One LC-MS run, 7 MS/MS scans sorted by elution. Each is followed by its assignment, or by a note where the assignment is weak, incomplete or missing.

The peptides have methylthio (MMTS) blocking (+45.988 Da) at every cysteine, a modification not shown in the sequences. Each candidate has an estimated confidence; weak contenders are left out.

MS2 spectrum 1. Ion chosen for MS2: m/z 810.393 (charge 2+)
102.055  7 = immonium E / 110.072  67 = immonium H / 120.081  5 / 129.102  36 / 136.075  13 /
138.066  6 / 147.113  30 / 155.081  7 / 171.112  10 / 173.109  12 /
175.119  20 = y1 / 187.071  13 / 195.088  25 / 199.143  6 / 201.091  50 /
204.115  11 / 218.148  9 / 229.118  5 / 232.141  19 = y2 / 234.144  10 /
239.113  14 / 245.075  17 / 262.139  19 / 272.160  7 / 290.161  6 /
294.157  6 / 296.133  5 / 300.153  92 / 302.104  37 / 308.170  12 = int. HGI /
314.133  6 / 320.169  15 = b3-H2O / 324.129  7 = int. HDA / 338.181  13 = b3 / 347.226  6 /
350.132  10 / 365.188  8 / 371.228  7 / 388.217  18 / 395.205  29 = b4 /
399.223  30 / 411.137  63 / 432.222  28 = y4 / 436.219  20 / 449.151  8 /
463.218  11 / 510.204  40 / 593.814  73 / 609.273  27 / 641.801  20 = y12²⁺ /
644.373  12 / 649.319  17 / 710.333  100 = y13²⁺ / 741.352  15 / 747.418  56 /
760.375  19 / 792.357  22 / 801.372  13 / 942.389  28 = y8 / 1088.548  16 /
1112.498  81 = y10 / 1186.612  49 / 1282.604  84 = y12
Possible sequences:
- VTHGIGIEEHDAEGR: high, 95%
Calculated monoisotopic mass: 1618.7699 Da
Observed mass: 1618.771 Da

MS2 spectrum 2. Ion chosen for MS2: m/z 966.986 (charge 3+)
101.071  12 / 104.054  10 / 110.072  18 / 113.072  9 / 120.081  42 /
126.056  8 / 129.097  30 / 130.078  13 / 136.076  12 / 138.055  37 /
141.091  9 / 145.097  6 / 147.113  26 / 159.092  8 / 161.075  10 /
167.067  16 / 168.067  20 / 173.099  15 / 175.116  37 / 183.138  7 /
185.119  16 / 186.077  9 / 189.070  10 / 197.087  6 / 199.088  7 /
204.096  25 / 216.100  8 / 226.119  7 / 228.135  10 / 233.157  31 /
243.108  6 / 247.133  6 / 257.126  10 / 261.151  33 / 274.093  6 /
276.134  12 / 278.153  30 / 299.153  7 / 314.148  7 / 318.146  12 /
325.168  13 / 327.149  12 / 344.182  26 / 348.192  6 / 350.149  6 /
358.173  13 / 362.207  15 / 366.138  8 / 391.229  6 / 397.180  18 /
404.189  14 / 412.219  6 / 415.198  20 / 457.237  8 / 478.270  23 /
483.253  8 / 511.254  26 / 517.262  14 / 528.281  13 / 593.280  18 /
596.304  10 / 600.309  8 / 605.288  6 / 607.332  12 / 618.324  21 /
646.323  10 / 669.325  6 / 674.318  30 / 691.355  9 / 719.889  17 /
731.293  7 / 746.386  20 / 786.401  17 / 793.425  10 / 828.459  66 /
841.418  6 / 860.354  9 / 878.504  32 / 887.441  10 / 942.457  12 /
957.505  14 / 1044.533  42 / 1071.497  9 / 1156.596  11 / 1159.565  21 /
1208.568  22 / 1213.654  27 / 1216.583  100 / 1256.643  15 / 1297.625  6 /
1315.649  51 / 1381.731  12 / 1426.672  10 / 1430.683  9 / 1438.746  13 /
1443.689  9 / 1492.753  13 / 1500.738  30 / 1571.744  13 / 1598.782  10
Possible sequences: not identified
Observed mass: 2897.936 Da
A peptide near this m/z would explain some peaks: FLTAGQVGDSEPLTLNDR [z=2] - b3 362.207, y3 404.189, b6 618.324, y7 828.459, y8 957.505, y9 1044.533, y10 1159.565, y11 1216.583, b13 1315.649, y14 1500.738

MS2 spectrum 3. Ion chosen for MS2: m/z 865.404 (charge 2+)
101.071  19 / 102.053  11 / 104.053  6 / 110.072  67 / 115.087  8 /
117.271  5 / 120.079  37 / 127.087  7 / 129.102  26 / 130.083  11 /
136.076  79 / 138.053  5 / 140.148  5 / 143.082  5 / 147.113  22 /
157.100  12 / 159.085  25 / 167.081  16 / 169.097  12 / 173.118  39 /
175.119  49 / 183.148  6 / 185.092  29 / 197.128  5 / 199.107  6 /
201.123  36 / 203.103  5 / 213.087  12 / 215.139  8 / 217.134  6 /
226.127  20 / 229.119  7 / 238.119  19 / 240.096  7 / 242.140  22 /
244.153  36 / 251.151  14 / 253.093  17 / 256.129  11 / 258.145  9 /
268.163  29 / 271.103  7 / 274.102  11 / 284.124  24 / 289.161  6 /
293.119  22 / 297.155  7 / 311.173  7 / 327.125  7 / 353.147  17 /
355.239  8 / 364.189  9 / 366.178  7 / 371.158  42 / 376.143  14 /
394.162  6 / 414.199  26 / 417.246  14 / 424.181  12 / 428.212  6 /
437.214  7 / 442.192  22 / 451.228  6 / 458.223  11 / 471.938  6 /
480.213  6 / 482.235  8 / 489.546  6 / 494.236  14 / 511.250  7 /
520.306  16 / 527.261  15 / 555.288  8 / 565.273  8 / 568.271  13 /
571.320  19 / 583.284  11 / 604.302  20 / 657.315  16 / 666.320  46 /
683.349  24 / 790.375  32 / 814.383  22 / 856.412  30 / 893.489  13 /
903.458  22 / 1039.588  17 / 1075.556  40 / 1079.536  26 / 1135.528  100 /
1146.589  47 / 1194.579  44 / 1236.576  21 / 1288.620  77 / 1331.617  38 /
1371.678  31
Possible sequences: unassigned
Observed mass: 1728.793 Da

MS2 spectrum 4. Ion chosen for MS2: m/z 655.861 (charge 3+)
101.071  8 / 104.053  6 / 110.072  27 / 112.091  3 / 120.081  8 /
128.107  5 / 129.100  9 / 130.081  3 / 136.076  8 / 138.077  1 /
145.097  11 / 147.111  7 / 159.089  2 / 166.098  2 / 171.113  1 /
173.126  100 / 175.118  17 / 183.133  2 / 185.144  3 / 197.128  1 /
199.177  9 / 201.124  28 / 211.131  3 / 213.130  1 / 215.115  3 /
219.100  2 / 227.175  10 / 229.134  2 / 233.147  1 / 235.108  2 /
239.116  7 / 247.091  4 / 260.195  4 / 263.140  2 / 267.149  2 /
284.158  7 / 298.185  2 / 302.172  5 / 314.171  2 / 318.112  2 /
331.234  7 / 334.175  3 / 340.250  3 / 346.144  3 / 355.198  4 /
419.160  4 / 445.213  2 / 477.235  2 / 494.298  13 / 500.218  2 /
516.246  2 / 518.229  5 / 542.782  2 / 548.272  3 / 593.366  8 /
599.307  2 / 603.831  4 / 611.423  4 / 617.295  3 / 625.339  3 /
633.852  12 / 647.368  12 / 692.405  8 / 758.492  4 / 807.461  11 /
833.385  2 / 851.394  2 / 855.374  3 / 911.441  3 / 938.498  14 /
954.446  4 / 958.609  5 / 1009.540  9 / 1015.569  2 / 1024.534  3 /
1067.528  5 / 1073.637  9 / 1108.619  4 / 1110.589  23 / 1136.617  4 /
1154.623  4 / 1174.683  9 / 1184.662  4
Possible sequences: unidentified
Observed mass: 1964.561 Da
A peptide near this m/z would explain some peaks: TVTAMDVVYALK [z=2] - b2 201.124, y2 260.195, b3 302.172, y3 331.234, y4 494.298, y5 593.366, y7 807.461, y8 938.498, y9 1009.540, y10 1110.589

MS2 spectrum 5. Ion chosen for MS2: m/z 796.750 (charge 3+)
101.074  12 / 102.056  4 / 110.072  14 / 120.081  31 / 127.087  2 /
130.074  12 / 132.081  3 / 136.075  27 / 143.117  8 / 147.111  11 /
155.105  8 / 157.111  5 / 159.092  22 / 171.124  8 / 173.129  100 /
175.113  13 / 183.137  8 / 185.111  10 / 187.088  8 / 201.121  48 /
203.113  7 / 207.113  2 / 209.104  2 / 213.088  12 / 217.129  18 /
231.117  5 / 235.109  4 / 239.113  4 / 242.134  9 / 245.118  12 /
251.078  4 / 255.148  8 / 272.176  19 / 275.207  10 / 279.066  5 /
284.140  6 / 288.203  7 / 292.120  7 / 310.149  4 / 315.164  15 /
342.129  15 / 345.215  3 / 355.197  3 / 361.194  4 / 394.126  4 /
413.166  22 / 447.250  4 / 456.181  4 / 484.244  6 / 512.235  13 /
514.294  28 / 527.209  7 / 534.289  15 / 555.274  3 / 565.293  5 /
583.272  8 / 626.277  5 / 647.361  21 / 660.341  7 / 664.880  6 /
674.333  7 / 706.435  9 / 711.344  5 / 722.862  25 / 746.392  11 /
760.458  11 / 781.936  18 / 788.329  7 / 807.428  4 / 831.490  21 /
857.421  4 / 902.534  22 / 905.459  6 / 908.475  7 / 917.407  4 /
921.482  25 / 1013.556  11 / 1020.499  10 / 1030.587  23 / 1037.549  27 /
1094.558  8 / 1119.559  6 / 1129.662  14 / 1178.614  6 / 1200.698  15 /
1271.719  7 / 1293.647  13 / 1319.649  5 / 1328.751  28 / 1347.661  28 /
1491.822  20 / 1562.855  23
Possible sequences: none found
Observed mass: 2387.228 Da

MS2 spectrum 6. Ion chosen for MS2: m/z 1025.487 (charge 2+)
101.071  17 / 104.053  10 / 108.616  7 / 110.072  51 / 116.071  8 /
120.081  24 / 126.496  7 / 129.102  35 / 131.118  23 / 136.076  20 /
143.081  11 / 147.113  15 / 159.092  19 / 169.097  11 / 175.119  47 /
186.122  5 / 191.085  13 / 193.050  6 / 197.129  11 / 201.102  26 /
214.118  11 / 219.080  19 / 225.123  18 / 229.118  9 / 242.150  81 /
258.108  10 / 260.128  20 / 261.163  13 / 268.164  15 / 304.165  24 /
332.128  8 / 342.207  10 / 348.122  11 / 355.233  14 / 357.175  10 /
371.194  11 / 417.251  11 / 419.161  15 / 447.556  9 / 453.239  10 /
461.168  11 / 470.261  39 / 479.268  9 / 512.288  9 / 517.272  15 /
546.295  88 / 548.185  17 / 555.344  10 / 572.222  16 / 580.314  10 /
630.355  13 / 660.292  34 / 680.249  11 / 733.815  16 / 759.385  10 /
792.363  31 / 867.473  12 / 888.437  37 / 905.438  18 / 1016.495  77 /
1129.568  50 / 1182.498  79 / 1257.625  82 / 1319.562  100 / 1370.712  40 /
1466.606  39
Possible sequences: none found
Observed mass: 2048.959 Da

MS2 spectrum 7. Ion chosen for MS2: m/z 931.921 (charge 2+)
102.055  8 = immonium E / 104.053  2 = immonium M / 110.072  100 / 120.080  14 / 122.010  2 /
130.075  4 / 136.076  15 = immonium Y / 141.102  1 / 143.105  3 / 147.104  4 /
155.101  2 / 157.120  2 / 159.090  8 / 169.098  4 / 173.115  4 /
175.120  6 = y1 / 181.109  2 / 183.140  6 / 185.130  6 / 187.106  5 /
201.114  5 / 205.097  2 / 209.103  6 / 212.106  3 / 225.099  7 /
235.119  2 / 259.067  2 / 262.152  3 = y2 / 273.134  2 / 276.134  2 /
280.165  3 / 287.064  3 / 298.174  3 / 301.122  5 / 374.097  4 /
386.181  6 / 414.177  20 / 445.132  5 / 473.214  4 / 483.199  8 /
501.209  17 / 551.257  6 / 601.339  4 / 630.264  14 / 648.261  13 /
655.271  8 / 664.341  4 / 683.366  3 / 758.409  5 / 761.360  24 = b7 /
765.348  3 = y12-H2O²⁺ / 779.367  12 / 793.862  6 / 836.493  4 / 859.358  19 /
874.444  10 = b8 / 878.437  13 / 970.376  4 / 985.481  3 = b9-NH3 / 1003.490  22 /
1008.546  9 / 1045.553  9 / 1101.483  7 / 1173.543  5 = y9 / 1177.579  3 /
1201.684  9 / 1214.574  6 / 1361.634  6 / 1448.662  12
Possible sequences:
- SEVDMKALQRYMCSR: low, 50%
Observed mass: 1861.827 Da

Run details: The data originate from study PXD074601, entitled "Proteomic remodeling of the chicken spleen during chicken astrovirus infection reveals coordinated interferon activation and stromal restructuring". The sample originates from Gallus gallus. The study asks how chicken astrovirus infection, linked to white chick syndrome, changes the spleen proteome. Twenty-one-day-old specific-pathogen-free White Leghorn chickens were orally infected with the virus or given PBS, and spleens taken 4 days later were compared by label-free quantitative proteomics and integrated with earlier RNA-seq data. The sample: strain: specific-pathogen-free White Leghorn; material: spleen; time: 4 days post-infection. Digestion was done with trypsin. MS instrument: Q Exactive.